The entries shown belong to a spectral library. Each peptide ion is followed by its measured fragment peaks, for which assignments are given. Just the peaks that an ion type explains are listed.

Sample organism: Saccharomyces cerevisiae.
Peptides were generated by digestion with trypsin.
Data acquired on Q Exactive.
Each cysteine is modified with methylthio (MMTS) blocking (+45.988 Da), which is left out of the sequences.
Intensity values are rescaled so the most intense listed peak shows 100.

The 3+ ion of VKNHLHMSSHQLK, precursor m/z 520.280
<peaks>
110.071,18 Imm-H
129.102,100 y1-18
147.112,17 y1
228.170,2 b2
260.196,9 y2
586.287,3 b10^2
609.309,3 y10^2
657.824,4 y11-17^2
666.335,12 y11^2
699.376,15 y6
730.383,4 y12^2
830.413,13 y7
967.479,12 y8
1080.566,4 y9
</peaks>
Chance of being right: 0.99

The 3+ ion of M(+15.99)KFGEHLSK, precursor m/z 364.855
<peaks>
84.045,24 Imm-E-18
84.081,76 Imm-K-17
86.097,100 Imm-L/I
101.107,2 Imm-K
102.055,12 Imm-E
110.071,24 Imm-H
120.081,35 Imm-F
129.102,70 y1-18
130.086,26 y1-17
147.112,46 y1
212.139,7 b2-64
216.133,7 y2-18
234.144,18 y2
242.647,6 y4^2
324.130,3 GEH internal
335.679,8 y6^2
343.521,8 prec-64^3
347.230,11 y3
373.670,4 b6^2
409.216,15 y7^2
437.213,3 GEHL internal
484.282,2 y4
670.351,14 y6
</peaks>
Chance of being right: 0.99

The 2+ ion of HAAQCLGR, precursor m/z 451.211
<peaks>
84.045,10 Imm-Q-17
86.097,66 Imm-L/I
101.071,8 Imm-Q
110.071,100 Imm-H
112.087,8 Imm-R-17
158.092,7 y1-17
175.118,19 y1
181.108,25 a2
209.103,38 b2
232.140,3 y2
262.129,8 b3-18
345.223,3 y3
605.257,2 y5-17
622.276,7 y5
693.314,38 y6
764.351,34 y7
</peaks>
Chance of being right: 0.99

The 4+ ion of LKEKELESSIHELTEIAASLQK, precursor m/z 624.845
<peaks>
173.128,3 SI-28 internal
197.128,4 LT-18 internal
201.123,4 SI internal
215.138,6 LT internal
230.113,2 AAS internal
231.097,3 TE internal
242.149,6 LQ internal
242.186,8 b2
243.133,4 EL internal
251.150,2 IH internal
257.161,12 y2-18
258.143,16 y2-17
267.109,3 HE internal
275.171,15 y2
309.183,3 y6^2
329.182,3 SLQ internal
343.196,3 IAAS internal
353.218,3 b3-18
371.227,7 b3
388.254,12 y3
475.289,44 y4
528.317,2 y5-18
546.323,77 y5
599.348,4 y6-18
610.359,2 b5-18
617.360,100 y6
628.365,4 b5
647.850,4 b11^2
712.372,18 b12^2
730.447,21 y7
768.913,15 b13^2
810.435,22 b14-18^2
819.443,9 b14^2
819.939,11 b14^2 iso1
859.490,7 y8
870.481,4 b7
874.953,22 b15-18^2
883.961,49 b15^2
926.494,2 y17-17^2
940.504,7 b16^2
941.005,10 b16^2 iso1
960.531,10 y9
976.027,4 b17^2
1073.619,3 y10
1157.641,4 b10
</peaks>
Chance of being right: 0.99